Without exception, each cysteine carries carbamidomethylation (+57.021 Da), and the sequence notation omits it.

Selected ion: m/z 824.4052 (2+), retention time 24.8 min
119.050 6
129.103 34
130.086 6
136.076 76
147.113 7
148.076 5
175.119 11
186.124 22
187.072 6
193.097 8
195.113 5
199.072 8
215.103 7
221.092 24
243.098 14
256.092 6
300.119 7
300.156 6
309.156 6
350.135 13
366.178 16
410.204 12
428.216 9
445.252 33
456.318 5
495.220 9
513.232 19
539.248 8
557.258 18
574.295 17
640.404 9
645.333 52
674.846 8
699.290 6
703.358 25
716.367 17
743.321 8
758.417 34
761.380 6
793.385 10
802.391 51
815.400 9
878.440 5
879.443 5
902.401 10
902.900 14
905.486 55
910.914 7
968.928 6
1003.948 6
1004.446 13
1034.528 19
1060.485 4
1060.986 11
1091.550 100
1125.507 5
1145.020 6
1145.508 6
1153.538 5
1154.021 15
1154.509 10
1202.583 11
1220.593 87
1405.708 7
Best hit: [+26.0157]-TDGKEGEFIAEGGGVR - 0.85 / something unlisted - 0.15
Mods: an acetaldehyde adduct on the N-terminus; Mass error: +3.5 ppm; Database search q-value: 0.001; Stretches of unproven order: T1-D2, G12-V15
Peak assignments: y11 at 1091.550 | y12 at 1220.593 | y9 at 905.486 | y7 at 645.333 | y8 at 758.417 | y5 at 445.252 | y14++ at 703.358 | GK internal at 186.124 | y10 at 1034.528 | b5 at 557.258 | y6 at 574.295 | b2 at 243.098 | b4-H2O at 410.204 | y12-H2O at 1202.583 | y1 at 175.119 | b4 at 428.216 | p-H2O++ at 815.400 | b5-H2O at 539.248 | y13++ at 674.846 | b7 at 743.321 | b3 at 300.119 | y14 at 1405.708 | a2 at 215.103 | EG internal at 187.072

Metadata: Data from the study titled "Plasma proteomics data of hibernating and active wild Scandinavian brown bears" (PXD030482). organism=Ursus arctos arctos. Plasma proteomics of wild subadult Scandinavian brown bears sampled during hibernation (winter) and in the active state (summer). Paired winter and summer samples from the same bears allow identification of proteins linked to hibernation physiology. Recorded for this sample: material: blood plasma (EDTA); extract: 50K MWCO filter permeate. Proteolysis was carried out with trypsin. Run on Q Exactive HF, fragmented with HCD.